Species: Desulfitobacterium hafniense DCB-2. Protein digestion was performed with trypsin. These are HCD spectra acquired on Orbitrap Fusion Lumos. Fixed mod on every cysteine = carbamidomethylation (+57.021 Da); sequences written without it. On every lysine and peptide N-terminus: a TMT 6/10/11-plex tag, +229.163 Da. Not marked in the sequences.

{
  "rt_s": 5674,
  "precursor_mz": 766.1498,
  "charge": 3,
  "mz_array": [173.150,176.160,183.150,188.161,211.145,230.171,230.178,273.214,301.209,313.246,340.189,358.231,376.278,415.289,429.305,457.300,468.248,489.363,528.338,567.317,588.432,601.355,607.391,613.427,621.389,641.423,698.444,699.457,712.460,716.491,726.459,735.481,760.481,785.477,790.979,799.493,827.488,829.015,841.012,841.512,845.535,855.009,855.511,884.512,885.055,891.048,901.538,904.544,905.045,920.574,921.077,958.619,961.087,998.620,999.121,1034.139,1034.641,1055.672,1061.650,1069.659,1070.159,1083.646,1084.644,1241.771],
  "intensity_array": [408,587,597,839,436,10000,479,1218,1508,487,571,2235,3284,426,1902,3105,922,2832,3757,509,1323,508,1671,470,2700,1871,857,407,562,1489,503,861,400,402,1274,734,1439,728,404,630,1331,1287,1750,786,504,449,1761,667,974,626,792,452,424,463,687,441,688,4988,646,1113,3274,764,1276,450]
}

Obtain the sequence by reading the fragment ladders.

Taking the precursor at m/z 766.1498 with its charge of 3+, we get a neutral mass of 2295.428 Da.

y series, read from the C-terminus, beginning at water plus a proton (19.018):
y1 376.278: +357.260 = K(+229.16)
y2 489.363: +113.085 = L/I
y3 588.432: +99.069 = V
y4 716.491: +128.059 = Q
y5 845.535: +129.044 = E
y6 958.619: +113.084 = L/I
y7 1055.672: +97.053 = P
Beyond the last y ion, up to the whole peptide (MH+): 1240.76 = a gap of unknown composition

b ladder, read from the N-terminal end, beginning with a proton (1.007):
b1 301.209: +300.202 = A with the terminal +229.16
b2 358.231: +57.022 = G
b3 457.300: +99.069 = V
b4 528.338: +71.038 = A
b5 641.423: +113.085 = L/I
b6 698.444: +57.021 = G
b7 827.488: +129.044 = E
b8 884.512: +57.024 = G
b9 1241.771: +357.259 = K(+229.16)

Spectrum assigned to AGVALGEGKPLEQVLK (calc. 2295.413 Da). The steps do not tell L from I, so the letters chosen there are not shown by the ladders.

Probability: 99%
Assignments:
PL-CO internal	183.150
PL internal	211.145
cleaved tag	230.171
a1	273.214
b1	301.209
PLE internal	340.189
b2	358.231
y1	376.278
GK internal	415.289
a3	429.305
b3	457.300
PLEQ internal	468.248
y2	489.363
b4	528.338
PLEQV internal	567.317
y3	588.432
GEGK internal	601.355
a5	613.427
b9++	621.389
b5	641.423
b6	698.444
y4	716.491
b11++	726.459
y9++	735.481
parent-NH3+++	760.481
b12++	790.979
a7	799.493
b7	827.488
y5	845.535
b13++	855.009
b13++ isotope	855.511
b8	884.512
y12++	885.055
b14++	904.544
b14++ isotope	905.045
y13++	920.574
y13++ isotope	921.077
y6	958.619
b15++	961.087
y15++	998.620
y15++ isotope	999.121
y7	1055.672
b9	1241.771